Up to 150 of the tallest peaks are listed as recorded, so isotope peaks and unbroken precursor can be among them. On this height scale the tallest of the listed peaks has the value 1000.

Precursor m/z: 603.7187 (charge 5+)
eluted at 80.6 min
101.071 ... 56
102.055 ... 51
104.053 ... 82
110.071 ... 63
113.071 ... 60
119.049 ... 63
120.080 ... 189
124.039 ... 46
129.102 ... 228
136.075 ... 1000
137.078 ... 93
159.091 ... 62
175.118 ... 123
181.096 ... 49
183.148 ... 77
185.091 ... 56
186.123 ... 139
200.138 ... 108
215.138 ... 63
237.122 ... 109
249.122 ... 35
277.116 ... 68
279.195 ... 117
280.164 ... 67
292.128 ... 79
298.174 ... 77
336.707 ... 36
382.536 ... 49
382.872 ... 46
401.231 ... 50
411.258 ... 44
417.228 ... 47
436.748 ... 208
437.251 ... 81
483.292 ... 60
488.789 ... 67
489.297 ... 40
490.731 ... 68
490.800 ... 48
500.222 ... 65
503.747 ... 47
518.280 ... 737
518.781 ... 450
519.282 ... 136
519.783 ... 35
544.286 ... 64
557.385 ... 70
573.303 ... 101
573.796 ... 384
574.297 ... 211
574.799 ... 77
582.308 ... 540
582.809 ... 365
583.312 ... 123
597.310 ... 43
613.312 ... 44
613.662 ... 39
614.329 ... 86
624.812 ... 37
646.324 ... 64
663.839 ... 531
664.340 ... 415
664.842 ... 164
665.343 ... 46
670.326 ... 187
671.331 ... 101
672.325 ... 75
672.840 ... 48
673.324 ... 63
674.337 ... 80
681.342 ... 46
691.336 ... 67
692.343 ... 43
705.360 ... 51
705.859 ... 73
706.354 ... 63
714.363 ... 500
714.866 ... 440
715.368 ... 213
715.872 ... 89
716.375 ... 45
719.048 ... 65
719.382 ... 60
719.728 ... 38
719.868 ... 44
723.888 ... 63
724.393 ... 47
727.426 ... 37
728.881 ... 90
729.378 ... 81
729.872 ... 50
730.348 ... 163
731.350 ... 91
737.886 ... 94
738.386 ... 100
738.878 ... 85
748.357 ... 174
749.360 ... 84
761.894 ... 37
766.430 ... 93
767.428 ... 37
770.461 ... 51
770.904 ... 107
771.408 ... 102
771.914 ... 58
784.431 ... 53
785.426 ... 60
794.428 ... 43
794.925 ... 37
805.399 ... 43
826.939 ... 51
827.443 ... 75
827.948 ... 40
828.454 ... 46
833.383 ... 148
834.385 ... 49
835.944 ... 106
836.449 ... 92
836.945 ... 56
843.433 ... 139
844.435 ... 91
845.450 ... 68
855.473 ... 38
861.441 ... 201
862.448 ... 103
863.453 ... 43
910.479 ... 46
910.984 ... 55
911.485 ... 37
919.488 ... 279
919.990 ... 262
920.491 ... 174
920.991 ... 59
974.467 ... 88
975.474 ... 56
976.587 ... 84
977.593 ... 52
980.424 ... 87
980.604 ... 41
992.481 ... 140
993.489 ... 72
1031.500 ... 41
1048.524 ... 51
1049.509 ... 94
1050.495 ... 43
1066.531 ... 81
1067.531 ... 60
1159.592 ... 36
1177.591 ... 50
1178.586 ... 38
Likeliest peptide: ELRYEGLMGKPSILTYQYAEDLIRR (high)
Intensity explained: 74%
Bonds covered: 17 of 24
Source protein: Haloacid dehalogenase-like hydrolase domain-containing 5 (HDHD5, Q9BXW7)
Location: 270-294
Stretches of unproven order: E1-E5, P11-S12, L22-R24
Annotated peaks: 101.071: imm(Q), 102.055: a1, 104.053: imm(M), 136.075: imm(Y), 137.078: imm(Y) iso1, 175.118: y1, 185.091: int. PS, 186.123: int. GK, 215.138: a2, 279.195: y4++, 280.164: int. PSI-H2O, 292.128: int. YQ, 298.174: int. PSI, 336.707: y5++, 401.231: y6++, 411.258: int. PSIL, 436.748: y7++, 437.251: y7++ iso1, 518.280: y8++, 518.781: y8++ iso1, 519.282: y8++ iso2, 519.783: y8++ iso3, 544.286: b4-H2O, 557.385: y4, 573.303: y9-H2O++, 573.796: y9-NH3++, 574.297: y9-NH3++ iso1, 574.799: y9-NH3++ iso2, 582.308: y9++, 582.809: y9++ iso1, 583.312: y9++ iso2, 663.839: y10++, 664.340: y10++ iso1, 664.842: y10++ iso2, 665.343: y10++ iso3, 681.342: b12++, 691.336: b5, 692.343: b5 iso1, 705.360: y11-H2O++, 705.859: y11-H2O++ iso1, 714.363: y11++, 714.866: y11++ iso1, 715.368: y11++ iso2, 715.872: y11++ iso3, 728.881: b13-H2O++, 729.378: b13-H2O++ iso1, 730.348: b6-H2O, 731.350: b6-H2O iso1, 737.886: b13++, 738.386: b13++ iso1, 748.357: b6, 749.360: b6 iso1, 761.894: y12-H2O++, 770.904: y12++, 771.408: y12++ iso1, 771.914: y12++ iso2, 784.431: y6-NH3, 785.426: b14-H2O++, 794.428: b14++, 794.925: b14++ iso1, 827.443: y13++, 827.948: y13++ iso1, 828.454: y13++ iso2, 835.944: b15-H2O++, 836.449: b15-H2O++ iso1, 836.945: b15-H2O++ iso2, 843.433: b7-H2O, 844.435: b7-H2O iso1, 861.441: b7, 862.448: b7 iso1, 863.453: b7 iso2, 910.479: y15-H2O++, 910.984: y15-H2O++ iso1, 911.485: y15-H2O++ iso2, 919.488: y15++, 919.990: y15++ iso1, 920.491: y15++ iso2, 920.991: y15++ iso3, 974.467: b8-H2O, 975.474: b8-H2O iso1, 992.481: b8, 993.489: b8 iso1, 1031.500: b9-H2O, 1049.509: b9, 1159.592: b10-H2O, 1177.591: b10, 1178.586: b10 iso1

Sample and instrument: The material is from Homo sapiens. Recorded for this sample: extract: whole proteome; method: triplex SILAC (light/medium/heavy), basic reversed-phase fractionation, Q Exactive; silac mix: light lenalidomide 1 uM, medium lenalidomide 10 uM, heavy DMSO; fraction: 23. Enzyme used for proteolysis: trypsin. Precursor fragmentation: HCD.